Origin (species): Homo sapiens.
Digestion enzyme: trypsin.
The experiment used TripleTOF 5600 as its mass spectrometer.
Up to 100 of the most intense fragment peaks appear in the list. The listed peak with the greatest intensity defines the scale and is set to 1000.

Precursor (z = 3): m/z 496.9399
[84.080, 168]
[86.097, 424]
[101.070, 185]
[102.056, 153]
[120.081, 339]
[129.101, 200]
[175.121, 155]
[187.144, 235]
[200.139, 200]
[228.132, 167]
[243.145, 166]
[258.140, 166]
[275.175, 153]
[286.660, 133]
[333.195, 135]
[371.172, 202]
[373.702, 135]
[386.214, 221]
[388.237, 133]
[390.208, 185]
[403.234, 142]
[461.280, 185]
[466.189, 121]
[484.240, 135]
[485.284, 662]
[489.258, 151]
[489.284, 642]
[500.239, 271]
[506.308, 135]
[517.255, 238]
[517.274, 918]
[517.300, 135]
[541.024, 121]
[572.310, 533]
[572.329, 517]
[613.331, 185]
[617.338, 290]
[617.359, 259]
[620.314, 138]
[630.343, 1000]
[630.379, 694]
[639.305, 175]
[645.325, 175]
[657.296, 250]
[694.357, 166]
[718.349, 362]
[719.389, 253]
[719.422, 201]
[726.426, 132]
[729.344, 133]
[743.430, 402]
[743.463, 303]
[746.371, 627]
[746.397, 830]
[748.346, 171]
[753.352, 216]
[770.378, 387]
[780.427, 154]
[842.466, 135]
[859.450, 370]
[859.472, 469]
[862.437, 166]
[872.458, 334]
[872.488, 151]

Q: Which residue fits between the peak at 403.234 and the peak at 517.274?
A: With a residue mass of 114.043, asparagine (N) matches the gap of 114.040.

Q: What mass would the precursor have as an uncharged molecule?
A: 1487.798 Da, obtained as 3 × (m/z − 1.00728).

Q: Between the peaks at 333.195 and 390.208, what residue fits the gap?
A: Difference 57.013, in line with glycine (G) (residue mass 57.021).

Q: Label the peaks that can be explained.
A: {"84.080": "imm K-NH3", "86.097": "imm L/I", "101.070": "imm Q", "102.056": "imm E", "120.081": "imm F", "258.140": "y2-NH3", "275.175": "y2", "333.195": "b3", "371.172": "int(NQQ)", "373.702": "b7²⁺", "386.214": "y10³⁺", "390.208": "b4", "403.234": "y3", "489.284": "b5", "500.239": "y4-NH3", "517.274": "y4", "613.331": "y5-NH3", "617.338": "b6", "726.426": "y6-NH3", "729.344": "b7-NH3", "743.430": "y6", "746.371": "b7", "859.472": "b8", "872.488": "y7"}

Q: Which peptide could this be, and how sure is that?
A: KFGGVQELLNQQK 99%